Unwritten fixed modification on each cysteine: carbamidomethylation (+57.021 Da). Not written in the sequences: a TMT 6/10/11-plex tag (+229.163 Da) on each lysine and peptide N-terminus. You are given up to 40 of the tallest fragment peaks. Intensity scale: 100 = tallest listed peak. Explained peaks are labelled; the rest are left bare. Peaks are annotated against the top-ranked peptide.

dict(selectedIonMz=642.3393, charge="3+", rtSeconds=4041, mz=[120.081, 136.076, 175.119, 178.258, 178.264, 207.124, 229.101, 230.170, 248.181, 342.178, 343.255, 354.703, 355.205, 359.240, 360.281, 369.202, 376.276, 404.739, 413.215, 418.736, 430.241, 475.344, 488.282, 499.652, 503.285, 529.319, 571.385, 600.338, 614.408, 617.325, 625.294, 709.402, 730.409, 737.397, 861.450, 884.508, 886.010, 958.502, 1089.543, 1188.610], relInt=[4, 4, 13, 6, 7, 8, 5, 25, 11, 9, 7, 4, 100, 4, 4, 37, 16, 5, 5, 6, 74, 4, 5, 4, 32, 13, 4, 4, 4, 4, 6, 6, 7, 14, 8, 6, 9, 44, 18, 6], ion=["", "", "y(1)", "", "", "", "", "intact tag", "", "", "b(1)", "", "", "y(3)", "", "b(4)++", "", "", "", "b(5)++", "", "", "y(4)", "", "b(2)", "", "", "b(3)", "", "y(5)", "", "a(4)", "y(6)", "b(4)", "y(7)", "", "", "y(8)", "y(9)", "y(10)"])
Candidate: LCPHVMPMLEEALR
Est. probability: 99%
Modifications: only the fixed ones
Formula: C81[13C]4H142N21[15N]O22S3
Error: +1.3 ppm
Explained intensity: 43%
Backbone bonds with an ion: 12 of 13
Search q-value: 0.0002
Neutral mass: 1923.996 Da

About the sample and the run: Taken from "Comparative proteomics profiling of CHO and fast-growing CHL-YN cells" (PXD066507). Sampled organism(s): Cricetulus griseus. The study compares the proteomes of antibody-producing Chinese hamster lung (CHL-YN) cells, antibody-producing CHO-K1 cells and Chinese hamster lung tissue. The aim is to find which features of the fast-growing CHL-YN host come from the tissue and which are unique to the cell line. Biological triplicates of each group were TMT10plex-labelled, pooled and fractionated into 24 fractions, so each run holds all groups. Sample details: tmt channels: CHO-K1-IgG cells, CHL-YN-IgG cells, lung tissue (triplicates); fraction: 12. Digest: trypsin. Mass spectrometer: Orbitrap Fusion Lumos. Fragmentation method: HCD.